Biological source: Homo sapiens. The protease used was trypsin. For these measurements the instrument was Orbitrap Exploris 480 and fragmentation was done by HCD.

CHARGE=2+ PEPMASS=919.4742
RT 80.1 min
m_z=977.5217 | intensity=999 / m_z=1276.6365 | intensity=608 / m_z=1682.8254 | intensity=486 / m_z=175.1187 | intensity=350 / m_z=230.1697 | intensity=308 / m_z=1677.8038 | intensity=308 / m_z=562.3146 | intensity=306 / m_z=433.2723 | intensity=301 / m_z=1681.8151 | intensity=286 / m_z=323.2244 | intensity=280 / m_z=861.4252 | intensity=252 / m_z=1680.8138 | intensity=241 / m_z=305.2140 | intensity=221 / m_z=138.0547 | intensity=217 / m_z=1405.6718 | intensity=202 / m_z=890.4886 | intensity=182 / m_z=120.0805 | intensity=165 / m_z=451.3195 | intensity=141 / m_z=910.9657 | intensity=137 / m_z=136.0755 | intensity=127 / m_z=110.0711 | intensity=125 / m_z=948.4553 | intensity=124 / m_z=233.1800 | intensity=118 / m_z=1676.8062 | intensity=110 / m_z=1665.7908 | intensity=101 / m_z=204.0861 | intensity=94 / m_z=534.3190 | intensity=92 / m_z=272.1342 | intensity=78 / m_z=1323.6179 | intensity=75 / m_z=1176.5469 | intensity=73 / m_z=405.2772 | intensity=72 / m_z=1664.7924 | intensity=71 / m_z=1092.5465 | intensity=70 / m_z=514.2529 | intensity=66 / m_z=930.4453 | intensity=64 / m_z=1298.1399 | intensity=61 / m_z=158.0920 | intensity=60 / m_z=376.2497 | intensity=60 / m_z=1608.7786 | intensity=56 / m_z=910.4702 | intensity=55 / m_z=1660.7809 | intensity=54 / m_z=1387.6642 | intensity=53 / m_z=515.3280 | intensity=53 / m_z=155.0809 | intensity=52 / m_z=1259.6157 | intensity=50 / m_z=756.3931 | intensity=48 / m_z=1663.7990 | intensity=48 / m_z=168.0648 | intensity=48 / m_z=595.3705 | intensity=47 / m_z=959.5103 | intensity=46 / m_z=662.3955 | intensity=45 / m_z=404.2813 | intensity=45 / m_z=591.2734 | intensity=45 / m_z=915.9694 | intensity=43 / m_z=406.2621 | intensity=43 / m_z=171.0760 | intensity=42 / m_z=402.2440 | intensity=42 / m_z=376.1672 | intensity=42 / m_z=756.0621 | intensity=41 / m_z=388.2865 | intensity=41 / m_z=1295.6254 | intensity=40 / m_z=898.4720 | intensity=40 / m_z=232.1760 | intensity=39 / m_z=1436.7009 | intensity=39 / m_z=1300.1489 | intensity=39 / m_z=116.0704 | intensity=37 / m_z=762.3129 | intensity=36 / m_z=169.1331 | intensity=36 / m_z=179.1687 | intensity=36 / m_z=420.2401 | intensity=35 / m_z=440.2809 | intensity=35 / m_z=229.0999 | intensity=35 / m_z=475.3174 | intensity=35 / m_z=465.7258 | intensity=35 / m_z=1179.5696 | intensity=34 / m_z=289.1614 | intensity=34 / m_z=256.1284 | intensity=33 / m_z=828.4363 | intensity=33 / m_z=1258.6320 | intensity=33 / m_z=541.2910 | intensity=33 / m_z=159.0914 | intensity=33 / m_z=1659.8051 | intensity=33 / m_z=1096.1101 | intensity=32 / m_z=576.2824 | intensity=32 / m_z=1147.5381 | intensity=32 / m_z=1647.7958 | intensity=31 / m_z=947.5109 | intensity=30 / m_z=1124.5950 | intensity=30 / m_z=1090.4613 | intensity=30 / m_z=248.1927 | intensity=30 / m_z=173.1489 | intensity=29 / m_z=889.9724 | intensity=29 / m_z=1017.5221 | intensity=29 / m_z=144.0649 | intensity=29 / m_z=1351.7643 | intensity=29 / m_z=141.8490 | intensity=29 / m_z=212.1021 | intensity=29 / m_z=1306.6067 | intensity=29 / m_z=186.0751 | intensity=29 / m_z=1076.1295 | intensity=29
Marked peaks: 175.12 [y1 +R], 289.16 [y2 +N], 402.24 [y3 +I], 515.33 [y4 +I], 662.40 [y5 +F], 890.49 [y7 +PM], 977.52 [y8 +S], 1092.55 [y9 +D], 1179.57 [y10 +S], 1276.64 [y11 +P], 1405.67 [y12 +E], 433.27 [b1 +[+304.2071]-Q], 562.31 [b2 +E], 861.43 [b5 +PSD], 948.46 [b6 +S], 1176.55 [b8 +PM], 1323.62 [b9 +F], 1436.70 [b10 +I], 158.09 [y1-NH3], 272.13 [y2-NH3], 959.51 [y8-H2O], 1258.63 [y11-H2O], 1259.62 [y11-NH3], 1387.66 [y12-H2O], 930.45 [b6-H2O], 405.28 [a1], 534.32 [a2], 1295.63 [a9], 910.47 [precursor-H2O++], 910.97 [precursor-NH3++], 229.10 [int. PM], 376.17 [int. PMF], 120.08 [imm F], 305.21 [intact tag]
Shortlist:
1) [+304.2071]-QEPSDSPMFIINR (0.99)
Modified residues: a TMTpro tag on the N-terminus; Monoisotopic mass: 1836.9365 Da; Intensity explained: 50%